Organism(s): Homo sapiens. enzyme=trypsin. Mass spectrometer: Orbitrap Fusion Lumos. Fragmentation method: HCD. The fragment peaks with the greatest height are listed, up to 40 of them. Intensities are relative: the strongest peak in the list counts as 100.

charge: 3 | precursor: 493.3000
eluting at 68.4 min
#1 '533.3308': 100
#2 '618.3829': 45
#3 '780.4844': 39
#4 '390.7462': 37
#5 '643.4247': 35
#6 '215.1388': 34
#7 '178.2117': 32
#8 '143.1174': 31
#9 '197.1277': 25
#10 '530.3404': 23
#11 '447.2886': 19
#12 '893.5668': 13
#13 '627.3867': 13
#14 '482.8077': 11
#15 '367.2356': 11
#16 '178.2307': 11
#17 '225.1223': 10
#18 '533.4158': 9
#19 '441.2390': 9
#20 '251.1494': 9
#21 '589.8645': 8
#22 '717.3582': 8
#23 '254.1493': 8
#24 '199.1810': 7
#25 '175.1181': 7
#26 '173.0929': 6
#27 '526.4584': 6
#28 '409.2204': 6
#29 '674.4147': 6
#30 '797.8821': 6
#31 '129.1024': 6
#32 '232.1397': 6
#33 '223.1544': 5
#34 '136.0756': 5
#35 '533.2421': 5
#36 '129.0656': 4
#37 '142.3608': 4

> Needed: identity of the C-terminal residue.
Arginine, symbol R.

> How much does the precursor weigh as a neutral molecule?
1476.878 Da, obtained as 3 × (m/z − 1.00728).

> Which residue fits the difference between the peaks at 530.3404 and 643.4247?
The spacing of 113.0843 matches leucine or isoleucine (L/I), whose residue mass is 113.0841.

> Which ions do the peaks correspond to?
175.12: y1+, 530.34: y3+, 643.42: y4+, 780.48: y5+, 390.75: y5++, 893.57: y6+, 447.29: y6++, 482.81: y7++, 533.33: y8++, 618.38: y10++, 225.12: b2-H2O+, 215.14: a2+, 173.09: internal TA, 223.15: internal LH-CO, 251.15: internal LH

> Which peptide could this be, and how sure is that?
ELGITALHIK(+114.04)LR (prob. 0.99)

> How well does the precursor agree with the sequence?
Since the calculated m/z is 493.2998, the error works out to +0.4 ppm.

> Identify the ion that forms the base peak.
The ion y8++ gives the peak at m/z 533.3308; it corresponds to the last 8 residues (TALHIKLR), charge 2+.

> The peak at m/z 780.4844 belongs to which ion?
m/z 780.4844 is assigned as y5+, that is, the last 5 residues (HIKLR), charge 1+.

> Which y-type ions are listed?
y1, y3, y4, y5, y6, y7, y8 and y10.